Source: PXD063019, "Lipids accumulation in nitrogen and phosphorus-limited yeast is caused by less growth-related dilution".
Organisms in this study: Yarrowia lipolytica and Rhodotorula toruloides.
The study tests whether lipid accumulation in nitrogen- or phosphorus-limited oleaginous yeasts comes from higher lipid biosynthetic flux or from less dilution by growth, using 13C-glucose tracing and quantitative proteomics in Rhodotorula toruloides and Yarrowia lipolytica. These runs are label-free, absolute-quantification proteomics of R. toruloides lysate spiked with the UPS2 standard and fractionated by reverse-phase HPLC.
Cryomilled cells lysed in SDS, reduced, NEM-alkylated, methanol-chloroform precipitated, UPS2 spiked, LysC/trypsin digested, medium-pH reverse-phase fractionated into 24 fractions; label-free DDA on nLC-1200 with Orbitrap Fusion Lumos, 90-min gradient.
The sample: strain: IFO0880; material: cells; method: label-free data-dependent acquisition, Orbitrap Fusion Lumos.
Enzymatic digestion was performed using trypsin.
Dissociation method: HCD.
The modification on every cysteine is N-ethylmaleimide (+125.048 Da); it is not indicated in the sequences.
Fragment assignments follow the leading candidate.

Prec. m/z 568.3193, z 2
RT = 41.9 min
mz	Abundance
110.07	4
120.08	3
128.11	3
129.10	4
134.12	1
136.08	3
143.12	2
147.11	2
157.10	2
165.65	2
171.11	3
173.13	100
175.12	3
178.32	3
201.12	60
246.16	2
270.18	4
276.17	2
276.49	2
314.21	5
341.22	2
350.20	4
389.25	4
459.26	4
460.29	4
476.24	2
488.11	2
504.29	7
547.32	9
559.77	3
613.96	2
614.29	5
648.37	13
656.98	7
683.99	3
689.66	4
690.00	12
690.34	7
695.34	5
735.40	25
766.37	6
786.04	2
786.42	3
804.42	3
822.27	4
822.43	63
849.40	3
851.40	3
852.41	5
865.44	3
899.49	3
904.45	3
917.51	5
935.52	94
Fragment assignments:
y1	175.12
y2	276.17
y3	389.25
y4	460.29
y5	547.32
y6	648.37
y7	735.40
y8	822.43
y9	935.52
b2	201.12
b3	314.21
y8-H2O	804.42
y9-H2O	917.51
y9-H2O++	459.26
a2	173.13
Best hit: TVLSSTSALTR (firm, 99%)
Molecular formula: C47H86N14O18 | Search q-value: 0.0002 | Measured neutral mass: 1134.624 Da | Stretches of unproven order: T1-V2